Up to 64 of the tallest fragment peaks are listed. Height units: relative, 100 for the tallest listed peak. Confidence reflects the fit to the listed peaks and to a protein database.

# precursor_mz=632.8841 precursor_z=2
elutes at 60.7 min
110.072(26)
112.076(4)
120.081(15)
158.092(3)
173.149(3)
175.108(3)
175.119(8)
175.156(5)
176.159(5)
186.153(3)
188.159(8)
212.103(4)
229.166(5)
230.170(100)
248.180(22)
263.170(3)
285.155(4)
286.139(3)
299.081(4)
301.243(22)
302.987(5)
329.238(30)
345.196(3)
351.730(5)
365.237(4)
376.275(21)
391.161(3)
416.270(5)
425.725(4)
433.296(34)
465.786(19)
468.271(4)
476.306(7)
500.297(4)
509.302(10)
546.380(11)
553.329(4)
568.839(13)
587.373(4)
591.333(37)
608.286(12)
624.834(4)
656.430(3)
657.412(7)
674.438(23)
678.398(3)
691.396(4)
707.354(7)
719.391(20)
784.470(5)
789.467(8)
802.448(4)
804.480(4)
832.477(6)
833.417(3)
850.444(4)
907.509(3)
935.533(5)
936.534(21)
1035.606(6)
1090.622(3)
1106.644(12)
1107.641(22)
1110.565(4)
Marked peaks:
mz,ion
120.081,imm. F
230.170,intact tag
301.243,a1
329.238,b1
376.275,y1
391.161,internal FDQ
416.270,y2-NH3
433.296,y2
476.306,b2
546.380,y3
591.333,b3
656.430,y4-H2O
657.412,y4-NH3
674.438,y4
691.396,a4
719.391,b4
789.467,y5
804.480,a5
832.477,b5
936.534,y6
Best match: (+229.16)-VFDQIGK(+229.16)
Reliability: 99%
Modified residues: a TMT 6/10/11-plex tag on the N-terminus and a TMT 6/10/11-plex tag on K7
Formula: C53[13C]8H99N11[15N]2O15
Precursor error: -4.4 ppm
Bond coverage: 6 of 6
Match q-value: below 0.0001
Species: Equus caballus
Measured neutral mass: 1263.754 Da
Residues the ladder does not order: none

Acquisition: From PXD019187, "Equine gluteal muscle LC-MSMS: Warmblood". Biological source: Equus caballus. Experimental condition: strain: Warmblood; material: gluteus medius muscle; mixed groups: myofibrillar myopathy and control horses in one TMT10 set; extract: RIPA buffer protein extract, tryptic peptides. The digesting enzyme was trypsin. Spectrometer: Q Exactive HF.